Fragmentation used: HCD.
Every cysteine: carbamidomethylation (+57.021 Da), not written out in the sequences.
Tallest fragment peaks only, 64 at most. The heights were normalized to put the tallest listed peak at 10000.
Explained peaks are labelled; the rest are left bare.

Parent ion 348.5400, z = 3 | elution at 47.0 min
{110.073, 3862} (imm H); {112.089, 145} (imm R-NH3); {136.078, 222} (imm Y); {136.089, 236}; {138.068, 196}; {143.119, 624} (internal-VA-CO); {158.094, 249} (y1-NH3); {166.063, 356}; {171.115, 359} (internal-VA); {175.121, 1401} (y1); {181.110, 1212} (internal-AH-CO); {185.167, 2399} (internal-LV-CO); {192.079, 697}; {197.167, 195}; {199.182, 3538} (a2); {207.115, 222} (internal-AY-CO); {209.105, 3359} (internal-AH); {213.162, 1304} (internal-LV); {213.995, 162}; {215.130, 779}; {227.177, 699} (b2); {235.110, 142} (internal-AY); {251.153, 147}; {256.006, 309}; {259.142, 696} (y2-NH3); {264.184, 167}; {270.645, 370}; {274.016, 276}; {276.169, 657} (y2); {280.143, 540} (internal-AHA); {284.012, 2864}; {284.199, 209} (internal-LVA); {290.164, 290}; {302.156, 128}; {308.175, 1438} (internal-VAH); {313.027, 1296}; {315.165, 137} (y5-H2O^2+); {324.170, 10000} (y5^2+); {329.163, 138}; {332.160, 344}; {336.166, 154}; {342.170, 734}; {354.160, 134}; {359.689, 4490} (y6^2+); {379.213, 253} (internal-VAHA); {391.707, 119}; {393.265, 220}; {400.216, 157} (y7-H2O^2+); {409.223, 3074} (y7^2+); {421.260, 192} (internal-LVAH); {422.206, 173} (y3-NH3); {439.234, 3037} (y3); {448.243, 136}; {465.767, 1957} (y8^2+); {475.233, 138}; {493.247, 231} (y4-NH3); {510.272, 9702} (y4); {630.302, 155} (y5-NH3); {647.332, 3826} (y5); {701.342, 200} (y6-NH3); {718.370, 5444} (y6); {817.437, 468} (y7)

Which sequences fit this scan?
LLVAHAYTR
Reliability: 0.99

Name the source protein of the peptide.
Heme oxygenase 1 (HMOX1, P09601), residues 128 to 136; the same sequence is also encoded elsewhere (other genes: 1).

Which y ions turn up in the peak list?
y1, y2, y3, y4, y5, y6, y7 and y8.

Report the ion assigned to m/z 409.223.
For m/z 409.223, the assignment is y7^2+: the last 7 residues (VAHAYTR), charge 2+.

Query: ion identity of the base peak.
Peak m/z 324.170 -> y5^2+: the last 5 residues (HAYTR), charge 2+.